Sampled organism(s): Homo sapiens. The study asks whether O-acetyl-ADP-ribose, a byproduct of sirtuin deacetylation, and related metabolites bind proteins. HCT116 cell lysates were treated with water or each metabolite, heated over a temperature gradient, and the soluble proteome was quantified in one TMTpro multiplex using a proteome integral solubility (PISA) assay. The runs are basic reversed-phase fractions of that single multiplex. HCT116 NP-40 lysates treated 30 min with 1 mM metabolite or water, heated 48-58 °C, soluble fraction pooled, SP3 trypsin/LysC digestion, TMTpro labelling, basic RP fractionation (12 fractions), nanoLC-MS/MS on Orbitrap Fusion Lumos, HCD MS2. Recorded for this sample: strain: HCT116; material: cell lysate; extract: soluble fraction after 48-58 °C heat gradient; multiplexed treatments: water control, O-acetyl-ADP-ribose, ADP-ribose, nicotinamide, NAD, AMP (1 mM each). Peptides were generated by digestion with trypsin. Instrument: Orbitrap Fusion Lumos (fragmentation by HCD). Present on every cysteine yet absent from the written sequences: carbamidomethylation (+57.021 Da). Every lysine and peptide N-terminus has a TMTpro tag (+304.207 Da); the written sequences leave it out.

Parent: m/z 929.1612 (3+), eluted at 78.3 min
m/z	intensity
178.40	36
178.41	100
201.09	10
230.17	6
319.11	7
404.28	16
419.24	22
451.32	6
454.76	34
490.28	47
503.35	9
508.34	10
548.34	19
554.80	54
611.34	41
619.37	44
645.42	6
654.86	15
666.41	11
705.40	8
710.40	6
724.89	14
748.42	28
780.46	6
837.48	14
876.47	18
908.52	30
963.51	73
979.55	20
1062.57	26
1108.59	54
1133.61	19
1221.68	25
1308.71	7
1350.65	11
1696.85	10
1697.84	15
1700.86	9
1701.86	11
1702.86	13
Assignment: VVYGGGAAEISCALAVSQEAD[-18.0106]K
Confidence: 90%
Precursor error: +0.2 ppm; Bond coverage: 18 of 21; Taxon: Homo sapiens; Measured neutral mass: 2784.462 Da; Residues whose order the peaks leave open: C12-L14
Identified fragments: {"y1": 451.32, "y2": 548.34, "y3": 619.37, "y4": 748.42, "y5": 876.47, "y6": 963.51, "y7": 1062.57, "y8": 1133.61, "b1": 404.28, "b2": 503.35, "b3": 666.41, "b5": 780.46, "b6": 837.48, "b7": 908.52, "b8": 979.55, "b9": 1108.59, "b10": 1221.68, "b11": 1308.71, "internal AE": 201.09, "internal SCA": 319.11}